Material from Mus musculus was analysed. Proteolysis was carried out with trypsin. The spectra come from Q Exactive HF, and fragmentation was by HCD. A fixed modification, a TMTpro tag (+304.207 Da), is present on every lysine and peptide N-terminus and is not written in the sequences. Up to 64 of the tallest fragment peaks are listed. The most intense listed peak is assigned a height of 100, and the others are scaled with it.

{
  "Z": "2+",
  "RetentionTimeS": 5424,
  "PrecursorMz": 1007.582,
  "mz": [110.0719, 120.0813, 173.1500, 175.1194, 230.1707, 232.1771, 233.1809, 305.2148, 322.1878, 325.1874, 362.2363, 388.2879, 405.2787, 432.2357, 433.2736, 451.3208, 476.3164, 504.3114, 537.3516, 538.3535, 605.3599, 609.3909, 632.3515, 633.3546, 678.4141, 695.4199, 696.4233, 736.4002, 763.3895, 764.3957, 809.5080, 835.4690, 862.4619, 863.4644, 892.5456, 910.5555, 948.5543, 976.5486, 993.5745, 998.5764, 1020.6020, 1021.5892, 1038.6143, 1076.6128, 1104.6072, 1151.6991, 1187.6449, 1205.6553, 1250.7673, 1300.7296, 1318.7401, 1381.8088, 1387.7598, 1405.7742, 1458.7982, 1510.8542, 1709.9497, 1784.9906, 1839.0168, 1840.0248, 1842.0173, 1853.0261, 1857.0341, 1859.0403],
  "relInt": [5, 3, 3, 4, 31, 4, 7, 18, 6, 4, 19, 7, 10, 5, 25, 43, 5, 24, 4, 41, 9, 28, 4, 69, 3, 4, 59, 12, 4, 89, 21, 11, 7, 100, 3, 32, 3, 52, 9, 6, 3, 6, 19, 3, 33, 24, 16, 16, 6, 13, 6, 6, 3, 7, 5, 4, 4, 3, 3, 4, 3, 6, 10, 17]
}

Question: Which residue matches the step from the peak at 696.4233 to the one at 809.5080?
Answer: Observed difference: 113.0847. Matching residue: leucine or isoleucine (L/I). Residue mass: 113.0841.

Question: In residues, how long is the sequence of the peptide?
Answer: Length: 14 residues.

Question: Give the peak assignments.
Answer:
mz,ion
863.4644,b6
764.3957,b5
633.3546,b4
696.4233,y4
976.5486,b7
451.3208,y1
538.3535,y2
1104.6072,b8
910.5555,y6
609.3909,y3
433.2736,b2
1151.6991,y8
504.3114,b3
809.5080,y5
362.2363,b1
1038.6143,y7
305.2148,tag ion
1187.6449,b9-H2O
1205.6553,b9
1300.7296,b10-H2O
736.4002,a5
835.4690,a6
405.2787,a2
605.3599,a4
1405.7742,b11
1250.7673,y9
1021.5892,y7-NH3
1318.7401,b10
998.5764,p-H2O^2
1381.8088,y10
476.3164,a3
1458.7982,b12-H2O
1510.8542,y11
948.5543,a7
1387.7598,b11-H2O
1076.6128,a8
1020.6020,y7-H2O
892.5456,y6-H2O
678.4141,y4-H2O

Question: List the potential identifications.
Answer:
#1 GAAEMVLQTISASK (almost certain, 99%)

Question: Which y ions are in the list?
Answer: y1, y2, y3, y4, y5, y6, y7, y8, y9, y10 and y11.